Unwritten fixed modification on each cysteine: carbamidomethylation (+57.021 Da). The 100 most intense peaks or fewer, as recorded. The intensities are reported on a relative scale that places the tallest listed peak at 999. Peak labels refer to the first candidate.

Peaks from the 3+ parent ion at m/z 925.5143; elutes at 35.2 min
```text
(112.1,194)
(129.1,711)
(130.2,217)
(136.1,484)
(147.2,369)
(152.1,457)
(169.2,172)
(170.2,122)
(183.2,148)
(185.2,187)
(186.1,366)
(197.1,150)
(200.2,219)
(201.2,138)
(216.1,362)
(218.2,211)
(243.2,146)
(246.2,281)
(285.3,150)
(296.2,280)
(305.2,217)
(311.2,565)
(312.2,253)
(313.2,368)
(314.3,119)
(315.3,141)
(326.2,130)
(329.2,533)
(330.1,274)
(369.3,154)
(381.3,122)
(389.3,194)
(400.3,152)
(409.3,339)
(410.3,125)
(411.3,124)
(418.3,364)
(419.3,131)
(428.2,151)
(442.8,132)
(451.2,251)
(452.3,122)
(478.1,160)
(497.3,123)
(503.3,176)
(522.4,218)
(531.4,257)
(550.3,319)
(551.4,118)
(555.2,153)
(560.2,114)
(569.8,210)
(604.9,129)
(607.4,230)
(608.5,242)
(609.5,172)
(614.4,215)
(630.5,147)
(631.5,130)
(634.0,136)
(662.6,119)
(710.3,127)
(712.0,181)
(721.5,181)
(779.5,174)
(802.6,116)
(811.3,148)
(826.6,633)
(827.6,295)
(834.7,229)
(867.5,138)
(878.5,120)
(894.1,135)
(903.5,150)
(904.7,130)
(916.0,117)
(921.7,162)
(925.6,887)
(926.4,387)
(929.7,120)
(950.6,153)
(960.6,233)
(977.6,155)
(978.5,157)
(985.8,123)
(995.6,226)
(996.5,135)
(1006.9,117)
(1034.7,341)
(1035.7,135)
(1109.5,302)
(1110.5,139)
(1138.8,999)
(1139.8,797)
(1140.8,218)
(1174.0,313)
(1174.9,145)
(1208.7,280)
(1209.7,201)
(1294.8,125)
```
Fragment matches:
y1-H2O: 129.1
imm Y: 136.1
y1: 147.2
y2-H2O: 200.2
y2: 218.2
y3: 305.2
b3-H2O: 311.2
b3: 329.2
y4-H2O or a4: 400.3
y4: 418.3
y4 13C: 419.3
b4: 428.2
y9 2+: 478.1
y5: 531.4
y6: 630.5
b13 2+: 712.0
y8: 826.6
y8 13C: 827.6
b8: 878.5
b9-NH3: 960.6
b9: 977.6
b10: 1034.7
b10 13C: 1035.7
y11: 1138.8
y11 13C: 1139.8
y22 2+: 1174.0
b12: 1294.8
Proposed peptide: ISQVPTHDVGPYQNVPSKPVVILSAK via the M+1 peak
How sure: moderate, 80%
Alternatives: ISQVPTHDVGPYQN[Deamidated]VPSKPVVILSAK [very weak, 5%]
Protein's organism: Escherichia coli; Measured neutral mass: 2773.521 Da (M+1 peak)

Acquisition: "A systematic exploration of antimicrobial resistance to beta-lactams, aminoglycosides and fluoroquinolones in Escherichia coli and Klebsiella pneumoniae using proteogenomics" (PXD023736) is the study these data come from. Species: Escherichia coli. Conditions of this sample: material: cell pellet; medium: Mueller-Hinton II broth; time: overnight culture. Cleaved with trypsin. The peptide ions were fragmented by HCD; the mass spectrometer was Orbitrap Fusion Lumos. The fragment scans are low resolution (about ±0.5 m/z).